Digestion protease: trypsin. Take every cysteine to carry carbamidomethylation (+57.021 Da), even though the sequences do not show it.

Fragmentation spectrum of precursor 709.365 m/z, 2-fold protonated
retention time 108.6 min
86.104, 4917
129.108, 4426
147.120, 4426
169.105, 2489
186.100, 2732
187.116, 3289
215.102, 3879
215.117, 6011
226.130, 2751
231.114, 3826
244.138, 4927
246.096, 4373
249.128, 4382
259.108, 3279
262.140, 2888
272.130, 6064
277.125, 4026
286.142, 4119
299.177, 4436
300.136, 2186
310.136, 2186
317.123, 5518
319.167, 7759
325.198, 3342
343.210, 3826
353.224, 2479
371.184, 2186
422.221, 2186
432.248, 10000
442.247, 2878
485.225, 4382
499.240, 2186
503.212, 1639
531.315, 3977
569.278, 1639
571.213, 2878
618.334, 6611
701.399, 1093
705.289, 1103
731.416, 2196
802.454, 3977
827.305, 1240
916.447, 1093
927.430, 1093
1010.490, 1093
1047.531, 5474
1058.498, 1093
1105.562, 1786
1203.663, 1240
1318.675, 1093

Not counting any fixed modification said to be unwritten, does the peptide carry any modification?
None.

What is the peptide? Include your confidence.
VDGVMNAISVIGDK
Probability correct: 0.99

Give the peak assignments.
b2 215.102, a3 244.138, y2 262.140, b3 272.130, internal-IGD 286.142, internal-MNA 317.123, y3 319.167, b4 371.184, y4 432.248, y5 531.315, y6 618.334, y7 731.416, y8 802.454, y10 1047.531, y12 1203.663, y13 1318.675

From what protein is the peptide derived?
Homoserine dehydrogenase (hom, P56429, Helicobacter pylori), residues 273 to 286.

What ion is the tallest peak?
Ion y4 is the peak at m/z 432.248: the last 4 residues (IGDK), charge 1+.

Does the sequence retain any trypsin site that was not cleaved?
Zero.